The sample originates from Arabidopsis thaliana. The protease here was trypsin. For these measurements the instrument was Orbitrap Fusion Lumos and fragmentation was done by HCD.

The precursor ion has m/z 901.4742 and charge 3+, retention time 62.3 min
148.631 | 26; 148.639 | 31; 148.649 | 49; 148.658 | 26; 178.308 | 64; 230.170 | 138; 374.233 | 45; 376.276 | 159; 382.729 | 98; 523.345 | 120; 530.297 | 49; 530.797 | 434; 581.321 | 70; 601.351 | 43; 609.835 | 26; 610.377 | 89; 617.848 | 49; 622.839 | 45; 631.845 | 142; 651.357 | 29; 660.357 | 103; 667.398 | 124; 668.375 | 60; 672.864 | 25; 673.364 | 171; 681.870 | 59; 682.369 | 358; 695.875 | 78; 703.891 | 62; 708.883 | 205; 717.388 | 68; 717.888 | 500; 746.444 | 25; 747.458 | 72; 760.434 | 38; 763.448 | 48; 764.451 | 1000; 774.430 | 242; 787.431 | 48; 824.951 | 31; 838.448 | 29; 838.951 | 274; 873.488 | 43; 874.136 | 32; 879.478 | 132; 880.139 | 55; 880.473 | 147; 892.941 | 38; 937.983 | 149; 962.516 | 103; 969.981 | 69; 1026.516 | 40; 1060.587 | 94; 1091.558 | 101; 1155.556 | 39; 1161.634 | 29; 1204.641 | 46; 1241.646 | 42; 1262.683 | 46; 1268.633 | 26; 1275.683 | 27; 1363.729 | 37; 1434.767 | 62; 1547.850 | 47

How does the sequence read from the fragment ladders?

Precursor at m/z 901.4742 and 3+, hence neutral mass 2701.401 Da.

Starting from water plus a proton (19.018), the y series reads from the C-terminus:
y1 376.276: +357.258 = K(+229.16)
y2 523.345: +147.069 = F
y3 610.377: +87.032 = S
y4 667.398: +57.021 = G
y5 764.451: +97.053 = P
y6 879.478: +115.027 = D
y7 1026.516: +147.038 = M(+15.99)
y8 1155.556: +129.040 = E
y9 1268.633: +113.077 = L/I
From the end of the y ladder to the whole peptide (MH+): 1433.78 = a stretch that the mass alone does not identify

b ladder (N-terminus first), start = proton (1.007):
b2 747.458: +746.451 = a gap consistent with C(+57.02) + K(+229.16), after taking off the terminal +229.16
b 1060.587: +313.129 = a stretch that the mass alone does not identify
b 1161.634: +101.047 = T
b 1262.683: +101.049 = T
b 1363.729: +101.046 = T
b 1434.767: +71.038 = A
b 1547.850: +113.083 = L/I

Putting the steps together: [gap 746.451][gap 313.129]TTTALEM[+15.9949]DPGSFK[+229.1629]. This is not a full sequence. Read L as L or I.

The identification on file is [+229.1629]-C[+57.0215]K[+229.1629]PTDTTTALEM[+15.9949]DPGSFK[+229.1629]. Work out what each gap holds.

746.451 Da is [+229.1629]-C[+57.0215]K[+229.1629], whose residues add up to 746.451.
313.129 Da is PTD, whose residues add up to 313.127.
The whole peptide comes to 2701.391 Da, against 2701.401 measured.

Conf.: 99%
Labelled peaks: intact tag 230.17 | b2++ 374.23 | y1 376.28 | y5++ 382.73 | y2 523.35 | b5++ 530.80 | b6++ 581.32 | y3 610.38 | b7-H2O++ 622.84 | b7++ 631.85 | y4 667.40 | b8-H2O++ 673.36 | b8++ 682.37 | b9-H2O++ 708.88 | b9++ 717.89 | y5-H2O 746.44 | b2 747.46 | y5 764.45 | b10++ 774.43 | b11++ 838.95 | y6 879.48 | prec-CH4SO+++ 880.14 | prec-CH4SO+++ 13C 880.47 | y7-CH4SO 962.52 | b13++ 969.98 | y7 1026.52 | b5 1060.59 | y8-CH4SO 1091.56 | y8 1155.56 | b6 1161.63 | y9-CH4SO 1204.64 | b7 1262.68 | y9 1268.63 | y10-CH4SO 1275.68 | b8 1363.73 | b9 1434.77 | b10 1547.85